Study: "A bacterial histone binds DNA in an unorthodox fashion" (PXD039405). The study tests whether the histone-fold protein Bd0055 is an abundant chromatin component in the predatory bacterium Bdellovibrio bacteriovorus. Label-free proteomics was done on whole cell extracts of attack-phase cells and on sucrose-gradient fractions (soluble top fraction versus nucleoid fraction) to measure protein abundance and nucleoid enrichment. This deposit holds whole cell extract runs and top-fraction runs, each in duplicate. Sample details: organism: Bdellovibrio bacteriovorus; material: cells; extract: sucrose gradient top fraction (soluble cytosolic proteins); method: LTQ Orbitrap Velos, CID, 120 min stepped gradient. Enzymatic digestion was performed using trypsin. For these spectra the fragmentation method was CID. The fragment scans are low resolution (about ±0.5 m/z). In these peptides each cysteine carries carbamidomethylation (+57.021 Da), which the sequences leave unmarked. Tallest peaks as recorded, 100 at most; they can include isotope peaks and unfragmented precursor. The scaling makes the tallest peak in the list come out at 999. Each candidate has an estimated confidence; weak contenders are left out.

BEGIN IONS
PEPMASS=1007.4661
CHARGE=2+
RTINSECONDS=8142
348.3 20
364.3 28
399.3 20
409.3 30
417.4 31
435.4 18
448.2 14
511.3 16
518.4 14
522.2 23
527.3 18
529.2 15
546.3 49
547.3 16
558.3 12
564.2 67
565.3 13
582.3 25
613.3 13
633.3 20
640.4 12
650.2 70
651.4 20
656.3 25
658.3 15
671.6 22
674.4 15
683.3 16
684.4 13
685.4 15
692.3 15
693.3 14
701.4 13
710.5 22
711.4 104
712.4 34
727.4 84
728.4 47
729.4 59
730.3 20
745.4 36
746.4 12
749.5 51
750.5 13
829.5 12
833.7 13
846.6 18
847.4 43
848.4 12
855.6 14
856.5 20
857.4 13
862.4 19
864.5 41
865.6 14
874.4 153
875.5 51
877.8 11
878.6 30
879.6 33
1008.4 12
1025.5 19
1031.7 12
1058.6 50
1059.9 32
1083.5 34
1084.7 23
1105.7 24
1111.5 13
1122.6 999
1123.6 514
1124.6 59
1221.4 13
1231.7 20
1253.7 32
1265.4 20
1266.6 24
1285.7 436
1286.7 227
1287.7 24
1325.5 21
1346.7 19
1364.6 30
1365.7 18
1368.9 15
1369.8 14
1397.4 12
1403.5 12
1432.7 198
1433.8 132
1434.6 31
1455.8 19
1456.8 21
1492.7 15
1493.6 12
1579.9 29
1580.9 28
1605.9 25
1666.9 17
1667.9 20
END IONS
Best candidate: EAFSFFYPFEVQIM(ox)DK - confident, 99%
Mods: oxidation on M14; Chemical formula: C97H132N18O27S; Precursor error: -2.7 ppm; Share of listed intensity explained: 70%; Backbone bonds with an ion: 9 of 15; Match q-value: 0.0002; Residues whose order the peaks leave open: E1-S4, P8-F9, M14-K16
Assigned peaks: y9 = 1122.6, y9 isotope = 1123.6, y10 = 1285.7, y10 isotope = 1286.7, y11 = 1432.7, b7-H2O = 874.4, y11 isotope = 1433.8, b6-H2O = 711.4, y5 = 650.2, b5-H2O = 564.2, b6 = 729.4, b7-H2O isotope = 875.5, y6 = 749.5, a7 = 864.5, b6-H2O isotope = 712.4, y7 = 878.6, y3 = 409.3, b11 = 1364.6, y12 = 1579.9, y12 isotope = 1580.9, b13 = 1605.9, b5 = 582.3, y9-NH3 = 1105.7, y4 = 522.2, y5 isotope = 651.4, b6 isotope = 730.3, b11 isotope = 1365.7, y6 isotope = 750.5, b5-H2O isotope = 565.3